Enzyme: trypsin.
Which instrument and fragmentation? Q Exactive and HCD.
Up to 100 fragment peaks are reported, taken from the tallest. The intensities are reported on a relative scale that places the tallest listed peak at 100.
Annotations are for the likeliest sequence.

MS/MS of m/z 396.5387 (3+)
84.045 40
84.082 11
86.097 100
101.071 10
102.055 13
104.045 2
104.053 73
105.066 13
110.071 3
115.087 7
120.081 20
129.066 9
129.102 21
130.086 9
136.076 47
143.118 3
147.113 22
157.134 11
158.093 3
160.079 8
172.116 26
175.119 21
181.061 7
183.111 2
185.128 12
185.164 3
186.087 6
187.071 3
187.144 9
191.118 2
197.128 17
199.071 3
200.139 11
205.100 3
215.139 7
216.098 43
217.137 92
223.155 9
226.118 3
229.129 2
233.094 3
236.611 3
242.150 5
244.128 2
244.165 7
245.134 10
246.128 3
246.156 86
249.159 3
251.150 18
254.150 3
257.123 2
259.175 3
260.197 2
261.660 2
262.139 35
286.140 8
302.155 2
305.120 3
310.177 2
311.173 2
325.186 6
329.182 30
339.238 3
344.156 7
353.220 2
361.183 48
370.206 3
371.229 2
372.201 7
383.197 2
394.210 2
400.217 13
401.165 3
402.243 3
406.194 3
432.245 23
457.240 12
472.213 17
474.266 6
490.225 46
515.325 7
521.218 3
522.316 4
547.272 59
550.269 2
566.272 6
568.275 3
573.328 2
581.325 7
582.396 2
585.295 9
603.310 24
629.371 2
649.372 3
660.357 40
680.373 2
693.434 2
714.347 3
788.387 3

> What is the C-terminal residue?
Residue: arginine (R).

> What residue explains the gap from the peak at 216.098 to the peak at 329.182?
The gap equals 113.084 and corresponds to leucine or isoleucine (L/I), which has a residue mass of 113.084.

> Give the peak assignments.
175.119 y1 +R, 246.156 y2 +A, 361.183 y3 +D, 490.225 y4 +E, 603.310 y5 +L, 302.155 y5²⁺, 788.387 y7 +GQ, 216.098 b2 +SQ, 329.182 b3 +L, 400.217 b4 +A, 457.240 b5 +G, 585.295 b6 +Q, 158.093 y1-NH3, 229.129 y2-NH3, 344.156 y3-NH3, 472.213 y4-H2O, 236.611 y4-H2O²⁺, 714.347 y6-NH3, 199.071 b2-NH3, 311.173 b3-H2O, 568.275 b6-NH3, 680.373 b7-H2O, 242.150 internal-LAG, 257.123 internal-AGQ, 370.206 internal-QLAG, 84.045 imm(E-H2O), 86.097 imm(L/I), 101.071 imm(Q), 102.055 imm(E)

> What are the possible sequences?
SQLAGQLEDAR, 99%

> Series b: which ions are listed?
b2, b3, b4, b5 and b6.

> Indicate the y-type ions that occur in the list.
y1, y2, y3, y4, y5 and y7.

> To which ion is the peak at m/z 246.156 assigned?
mz=246.156; ion=y2; description=the last 2 residues (AR), charge 1+